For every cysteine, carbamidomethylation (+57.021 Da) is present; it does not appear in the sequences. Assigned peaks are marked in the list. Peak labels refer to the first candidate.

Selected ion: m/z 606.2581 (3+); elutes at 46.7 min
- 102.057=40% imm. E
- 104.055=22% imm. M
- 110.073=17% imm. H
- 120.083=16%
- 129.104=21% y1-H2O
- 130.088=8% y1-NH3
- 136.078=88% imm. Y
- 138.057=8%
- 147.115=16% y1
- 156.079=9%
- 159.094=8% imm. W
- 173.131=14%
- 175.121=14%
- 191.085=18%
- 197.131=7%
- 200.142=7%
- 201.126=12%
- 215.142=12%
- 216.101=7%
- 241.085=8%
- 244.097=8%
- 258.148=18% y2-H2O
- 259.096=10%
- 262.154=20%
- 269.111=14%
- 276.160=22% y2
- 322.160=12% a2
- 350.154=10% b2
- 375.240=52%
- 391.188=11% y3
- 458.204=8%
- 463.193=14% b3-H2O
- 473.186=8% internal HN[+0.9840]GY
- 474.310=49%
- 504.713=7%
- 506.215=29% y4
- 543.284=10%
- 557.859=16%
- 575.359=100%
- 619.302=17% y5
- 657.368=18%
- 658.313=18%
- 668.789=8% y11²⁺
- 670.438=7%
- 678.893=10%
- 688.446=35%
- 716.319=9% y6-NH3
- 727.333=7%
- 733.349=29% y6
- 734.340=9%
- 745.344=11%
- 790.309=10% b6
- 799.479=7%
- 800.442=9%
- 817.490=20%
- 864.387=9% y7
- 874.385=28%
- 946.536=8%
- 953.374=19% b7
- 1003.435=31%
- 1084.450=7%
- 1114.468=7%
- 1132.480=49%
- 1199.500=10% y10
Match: YWMHN[+0.9840]GYMNIDDEK - 98%
Chemical formula: C80H109N19O26S2
Theoretical neutral mass: 1815.7233 Da
Mass error: +16.1 ppm
Intensity explained: 39%
Backbone bonds with an ion: 11 of 13
From protein: Cysteine--tRNA ligase (cysS, A0A1D2LV38)
Protein positions: 253-266
Species: Brochothrix thermosphacta
Measured neutral mass: 1815.752 Da
Order not shown by the fragments: Y1-W2, N5-G6

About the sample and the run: Peptides were generated by digestion with trypsin. Fragmentation was carried out by HCD, with Q Exactive HF-X as the instrument.